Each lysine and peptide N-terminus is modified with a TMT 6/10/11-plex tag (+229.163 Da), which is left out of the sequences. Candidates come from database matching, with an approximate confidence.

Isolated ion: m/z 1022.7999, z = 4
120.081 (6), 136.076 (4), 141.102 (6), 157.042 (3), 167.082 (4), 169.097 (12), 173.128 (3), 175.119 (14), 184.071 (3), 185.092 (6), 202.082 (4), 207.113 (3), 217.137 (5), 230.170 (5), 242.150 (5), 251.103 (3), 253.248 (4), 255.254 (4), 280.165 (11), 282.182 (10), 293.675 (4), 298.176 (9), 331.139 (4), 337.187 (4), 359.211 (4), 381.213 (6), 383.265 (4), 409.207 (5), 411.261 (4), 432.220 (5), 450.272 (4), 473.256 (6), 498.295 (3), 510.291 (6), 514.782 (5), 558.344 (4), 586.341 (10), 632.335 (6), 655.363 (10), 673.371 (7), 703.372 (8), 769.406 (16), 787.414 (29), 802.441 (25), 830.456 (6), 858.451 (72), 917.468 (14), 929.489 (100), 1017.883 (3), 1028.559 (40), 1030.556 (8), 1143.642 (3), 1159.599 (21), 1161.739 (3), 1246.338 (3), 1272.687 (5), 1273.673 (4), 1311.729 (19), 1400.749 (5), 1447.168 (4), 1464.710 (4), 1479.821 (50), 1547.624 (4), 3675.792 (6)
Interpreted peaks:
y1 +R: 175.12
y4 +AAD: 432.22
y6 +SI: 632.34
y7 +A: 703.37
y8 +V: 802.44
y9 +D: 917.47
y10 +L: 1030.56
y11 +L: 1143.64
y13 +PA: 1311.73
y15 +PA: 1479.82
b1 +E: 359.21
b2 +N: 473.26
b3 +I: 586.34
b4 +S: 673.37
b5 +N: 787.41
b6 +A: 858.45
b7 +A: 929.49
b8 +V: 1028.56
b9 +M: 1159.60
b10 +I: 1272.69
b11 +Q: 1400.75
b4-H2O: 655.36
b5-H2O: 769.41
a3: 558.34
a6: 830.46
internal PA-CO: 141.10
internal PS-H2O: 167.08
internal PA: 169.10
internal SN-H2O: 184.07
internal PS: 185.09
internal SN: 202.08
internal IQ: 242.15
internal SY: 251.10
internal PSL-H2O: 280.17
internal LPA: 282.18
internal PSL: 298.18
internal PAPA: 337.19
internal PSLI: 411.26
internal PAPAL: 450.27
internal PSLIS: 498.30
internal PALLD: 510.29
immonium F: 120.08
immonium Y: 136.08
whole tag: 230.17
Best candidate: ENISNAAVMIQPSLISYSFNSLPAPALLDVASIAADR
Certainty: confident
Modified residues: only the fixed ones
Chemical formula: C179[13C]4H296N45[15N]O57S
Calculated monoisotopic mass: 4087.1503 Da
Precursor mass error: +4.9 ppm
Backbone bonds with an ion: 21 of 36
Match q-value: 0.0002

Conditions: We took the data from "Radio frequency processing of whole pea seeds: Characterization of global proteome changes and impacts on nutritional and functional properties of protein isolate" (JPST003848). The sample was taken from Lathyrus oleraceus subsp. oleraceus. Experimental condition: material: seed protein isolate. Cleaved with trypsin. These spectra were measured on Q Exactive.